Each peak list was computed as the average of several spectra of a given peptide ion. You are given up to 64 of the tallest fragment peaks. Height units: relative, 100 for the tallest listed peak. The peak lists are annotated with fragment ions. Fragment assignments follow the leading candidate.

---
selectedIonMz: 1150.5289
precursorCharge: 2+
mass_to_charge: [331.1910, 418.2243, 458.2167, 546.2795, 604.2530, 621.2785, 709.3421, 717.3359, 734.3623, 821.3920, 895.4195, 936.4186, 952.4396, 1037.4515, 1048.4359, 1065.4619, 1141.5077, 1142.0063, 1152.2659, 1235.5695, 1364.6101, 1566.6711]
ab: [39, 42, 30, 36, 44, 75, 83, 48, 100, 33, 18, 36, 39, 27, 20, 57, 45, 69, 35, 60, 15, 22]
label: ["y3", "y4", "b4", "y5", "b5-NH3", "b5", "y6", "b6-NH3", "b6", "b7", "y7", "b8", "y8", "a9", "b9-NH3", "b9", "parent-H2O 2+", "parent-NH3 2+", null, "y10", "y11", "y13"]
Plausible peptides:
1) QVTEYISDEPWGWYQSPSK [very strong]
Bond coverage: 12 of 18
Protein match: Aminoaldehyde dehydrogenase 1a (AMADH1A, C0P9J6)
Protein positions: 486-504
Residues whose order the peaks leave open: Q1-E4, P10-W11, P17-K19

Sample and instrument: Organism(s): Zea mays. The experiment used CID for fragmentation.